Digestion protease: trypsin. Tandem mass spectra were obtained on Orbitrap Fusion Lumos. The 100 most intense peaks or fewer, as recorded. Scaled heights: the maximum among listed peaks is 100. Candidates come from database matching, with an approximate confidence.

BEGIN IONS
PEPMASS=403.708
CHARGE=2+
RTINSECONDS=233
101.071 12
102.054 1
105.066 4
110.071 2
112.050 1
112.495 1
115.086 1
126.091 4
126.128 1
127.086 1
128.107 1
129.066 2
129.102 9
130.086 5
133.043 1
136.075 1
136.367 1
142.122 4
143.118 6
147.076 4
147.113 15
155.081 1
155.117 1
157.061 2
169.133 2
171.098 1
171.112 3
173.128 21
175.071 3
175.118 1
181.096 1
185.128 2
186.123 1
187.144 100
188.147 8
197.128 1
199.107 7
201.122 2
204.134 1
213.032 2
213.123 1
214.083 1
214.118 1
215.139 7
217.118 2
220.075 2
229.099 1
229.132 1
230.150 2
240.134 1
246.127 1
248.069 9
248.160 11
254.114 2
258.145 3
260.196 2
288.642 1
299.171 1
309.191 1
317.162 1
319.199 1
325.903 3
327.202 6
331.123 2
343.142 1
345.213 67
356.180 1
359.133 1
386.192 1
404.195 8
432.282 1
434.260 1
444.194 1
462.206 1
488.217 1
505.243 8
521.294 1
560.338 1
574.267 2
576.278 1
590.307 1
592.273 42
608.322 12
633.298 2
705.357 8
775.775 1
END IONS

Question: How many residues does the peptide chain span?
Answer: Peptide length = 7 residues.

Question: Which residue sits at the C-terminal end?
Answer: K = lysine.

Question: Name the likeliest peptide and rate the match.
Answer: TLSC(cam)PTK (confident)

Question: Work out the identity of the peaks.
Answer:
mz,ion
129.102,y1-H2O+
130.086,y1-NH3+
133.043,imm. C(cam)
147.113,y1+
171.112,int PT-CO
173.128,int LS-CO
181.096,int PT-H2O
187.144,a2+
188.147,a2+ isotope
197.128,b2-H2O+
199.107,int PT
201.122,int LS
215.139,b2+
220.075,int SC(cam)-CO
230.150,y2-H2O+
248.069,int SC(cam)
248.160,y2+
327.202,y3-H2O+
345.213,y3+
444.194,b4-H2O+
488.217,y4-NH3+
505.243,y4+
574.267,y5-H2O+
592.273,y5+
705.357,y6+

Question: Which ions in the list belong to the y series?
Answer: y1, y2, y3, y4, y5 and y6.